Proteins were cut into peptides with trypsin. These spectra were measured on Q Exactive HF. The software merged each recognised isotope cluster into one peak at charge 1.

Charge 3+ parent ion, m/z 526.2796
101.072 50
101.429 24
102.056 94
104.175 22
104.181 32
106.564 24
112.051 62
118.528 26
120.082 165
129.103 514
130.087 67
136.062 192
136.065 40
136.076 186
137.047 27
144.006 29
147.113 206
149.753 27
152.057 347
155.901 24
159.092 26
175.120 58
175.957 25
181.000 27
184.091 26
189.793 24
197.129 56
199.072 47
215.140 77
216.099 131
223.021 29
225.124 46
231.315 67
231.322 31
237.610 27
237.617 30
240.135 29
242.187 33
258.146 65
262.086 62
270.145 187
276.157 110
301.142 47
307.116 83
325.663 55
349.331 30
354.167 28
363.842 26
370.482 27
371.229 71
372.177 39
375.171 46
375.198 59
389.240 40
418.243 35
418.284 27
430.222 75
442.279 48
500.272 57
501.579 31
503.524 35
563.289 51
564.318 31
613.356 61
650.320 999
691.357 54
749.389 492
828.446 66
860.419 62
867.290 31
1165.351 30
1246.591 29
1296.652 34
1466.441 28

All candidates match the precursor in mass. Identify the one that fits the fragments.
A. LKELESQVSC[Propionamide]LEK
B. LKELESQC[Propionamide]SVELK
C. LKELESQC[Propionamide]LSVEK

Choose A, LKELESQVSC[Propionamide]LEK. Per candidate, the matched b and y ions number 12 for A, 8 for B and 8 for C.

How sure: 90%
Peaks accounted for:
147.113: y_1
276.157: y_2
389.240: y_3
563.289: y_4
650.320: y_5
325.663: y_5^2+
749.389: y_6
375.198: y_6^2+
242.187: b_2
371.229: b_3
613.356: b_5
828.446: b_7
129.103: y_1-H2O
130.087: y_1-NH3
258.146: y_2-H2O
860.419: y_7-NH3
430.222: y_7-H2O^2+
216.099: internal SQ
262.086: internal SC[Propionamide]
354.167: internal ELE-H2O
372.177: internal ELE
375.171: internal SC[Propionamide]L
500.272: internal KELE
101.072: imm(Q)
102.056: imm(E)